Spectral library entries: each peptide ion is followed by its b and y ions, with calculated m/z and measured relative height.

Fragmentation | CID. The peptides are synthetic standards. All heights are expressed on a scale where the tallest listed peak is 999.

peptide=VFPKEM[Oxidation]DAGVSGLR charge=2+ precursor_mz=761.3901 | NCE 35
432.26	20	y4
588.35	20	y6
589.28	20	b11++
601.33	10	b5
617.79	30	b12++
638.32	999	y12++
659.38	90	y7
711.86	50	y13++
774.41	10	y8
863.40	30	b7
921.45	30	y9
1050.49	60	y10
1178.58	10	y11
1275.64	40	y12

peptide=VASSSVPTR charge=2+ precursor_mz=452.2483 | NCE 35
171.11	370	b2
175.12	80	y1
258.14	150	b3
276.17	20	y2
345.18	170	b4
367.20	110	y7++
373.22	839	y3
402.71	80	y8++
432.21	140	b5
472.29	330	y4
531.28	250	b6
559.32	809	y5
628.33	10	b7
646.35	260	y6
729.38	30	b8
733.38	999	y7
804.42	90	y8

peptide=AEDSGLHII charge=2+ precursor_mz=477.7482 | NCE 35
201.09	380	b2
245.19	50	y2
316.11	140	b3
355.66	10	b7++
377.71	20	y7++
382.24	190	y3
403.15	130	b4
412.20	130	b8++
442.23	50	y8++
460.17	100	b5
495.33	60	y4
552.35	180	y5
573.25	90	b6
639.38	230	y6
710.31	70	b7
754.41	999	y7
823.39	90	b8
883.45	10	y8

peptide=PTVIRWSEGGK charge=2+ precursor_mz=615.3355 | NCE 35
199.11	50	b2
204.13	50	y2
261.16	350	y3
298.18	80	b3
377.22	20	b6++
390.20	80	y4
410.21	10	y7++
411.26	50	b4
420.74	20	b7++
466.75	40	y8++
477.23	120	y5
485.26	70	b8++
513.77	40	b9++
516.29	390	y9++
542.28	70	b10++
567.36	589	b5
663.31	250	y6
753.44	110	b6
819.41	260	y7
840.47	190	b7
932.49	350	y8
969.52	999	b8
1026.54	130	b9
1031.56	250	y9
1083.56	400	b10
1132.61	100	y10

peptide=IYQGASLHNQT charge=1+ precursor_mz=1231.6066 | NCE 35
362.17	10	y3
499.23	240	y4
612.31	70	y5
620.30	20	b6
699.34	150	y6
733.39	40	b7
770.38	50	y7
827.40	200	y8
870.45	559	b8
955.46	40	y9
984.49	539	b9
1112.55	999	b10
1118.52	80	y10

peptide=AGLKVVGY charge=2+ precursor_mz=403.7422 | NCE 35
129.07	50	b2
182.08	410	y1
239.10	789	y2
242.15	60	b3
313.21	20	b7++
338.17	190	y3
339.71	190	y6++
368.22	30	y7++
370.24	40	b4
437.24	40	y4
469.31	190	b5
565.33	250	y5
568.38	999	b6
625.40	559	b7
678.42	200	y6
735.44	80	y7

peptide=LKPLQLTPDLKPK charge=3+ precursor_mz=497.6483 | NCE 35
226.67	20	b4++
242.19	130	b2
243.18	30	y4++
244.17	30	y2
290.69	40	b5++
339.24	50	b3
347.24	90	b6++
349.22	569	y6++
372.26	20	y3
397.76	300	b7++
399.74	110	y7++
452.32	60	b4
456.28	40	y8++
485.34	110	y4
520.31	10	y9++
576.85	10	y10++
580.38	140	b5
600.37	40	y5
624.39	30	b11++
625.38	430	y11++
672.92	60	b12++
689.43	10	y12++
693.47	190	b6
697.42	999	y6
794.51	160	b7
798.47	70	y7
911.56	30	y8
1006.59	10	b9

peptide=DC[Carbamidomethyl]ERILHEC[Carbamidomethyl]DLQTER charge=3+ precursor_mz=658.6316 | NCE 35
267.14	57	y4++
276.06	38	b2
304.16	38	y2
323.68	19	y5++
381.19	19	y6++
405.21	245	y3
461.21	38	y7++
462.72	509	b7++
525.73	38	y8++
527.24	471	b8++
533.27	245	y4
561.21	132	b4
594.26	547	y9++
607.26	433	b9++
646.35	999	y5
650.80	226	y10++
664.77	151	b10++
674.29	132	b5
707.34	75	y11++
721.31	132	b11++
761.38	339	y6
785.39	283	y12++
787.38	754	b6
835.87	38	b13++
849.92	207	y13++
900.39	207	b14++
921.41	565	y7
924.44	377	b7
1050.45	396	y8
1053.48	75	b8
1187.51	57	y9

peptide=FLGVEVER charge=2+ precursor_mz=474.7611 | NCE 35
175.12	20	y1
261.16	240	b2
304.16	20	y2
318.18	50	b3
344.68	10	y6++
401.23	20	y7++
403.23	50	y3
417.25	100	b4
532.27	260	y4
546.29	20	b5
631.34	50	y5
645.36	10	b6
688.36	999	y6
774.40	10	b7
801.45	30	y7

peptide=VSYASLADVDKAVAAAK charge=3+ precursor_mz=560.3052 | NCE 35
187.11	40	b2
350.17	10	b3
421.21	30	b4
494.28	20	y10++
530.33	60	y6
586.34	40	y12++
629.85	290	y13++
665.37	180	y14++
746.90	999	y15++
790.42	190	y16++

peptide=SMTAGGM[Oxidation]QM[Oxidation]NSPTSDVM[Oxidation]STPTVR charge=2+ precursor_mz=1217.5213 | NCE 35
472.29	599	y4
573.34	140	y5
652.24	40	b7
660.37	250	y6
780.30	40	b8
807.40	190	y7
827.87	20	y15++
891.90	70	y16++
906.47	250	y8
927.34	80	b9
993.93	60	y18++
1021.50	130	y9
1022.44	240	y19++
1041.38	190	b10
1057.96	80	y20++
1108.53	589	y10
1128.41	300	b11
1174.01	200	y22++
1225.46	20	b12
1306.63	999	y12
1326.51	40	b13
1393.66	210	y13
1413.54	50	b14
1507.71	240	y14
1528.57	120	b15
1627.64	170	b16
1654.74	110	y15
1774.68	130	b17
1782.80	90	y16
1861.71	20	b18
1929.84	10	y17
1962.75	210	b19
1986.86	20	y18

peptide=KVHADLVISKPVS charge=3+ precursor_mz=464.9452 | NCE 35
276.15	10	b5++
302.17	30	y3
315.69	220	y6++
332.69	80	b6++
365.23	50	b3
382.23	999	b7++
430.27	140	y4
438.77	509	b8++
482.28	50	b9++
517.30	450	y5
546.33	20	b10++
551.29	30	b5
583.33	20	y11++
630.38	569	y6
632.87	20	y12++
644.39	140	b12++
664.38	110	b6
729.45	40	y7
763.45	180	b7
876.53	10	b8

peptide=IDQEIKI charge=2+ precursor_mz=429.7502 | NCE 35
132.10	280	y1
229.12	539	b2
260.20	609	y2
315.69	659	y5++
357.18	210	b3
364.20	440	b6++
373.28	559	y3
486.22	440	b4
502.32	290	y4
599.30	999	b5
630.38	999	y5
727.40	639	b6
745.41	589	y6

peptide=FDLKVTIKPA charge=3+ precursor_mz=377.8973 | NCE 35
187.11	70	y2
263.10	180	b2
265.17	80	y5++
302.18	30	b5++
315.20	100	y3
352.70	50	b6++
428.29	90	y4
435.29	629	y8++
492.81	999	y9++
504.28	30	b4
521.82	10	b9++
529.33	110	y5
603.35	20	b5
628.40	80	y6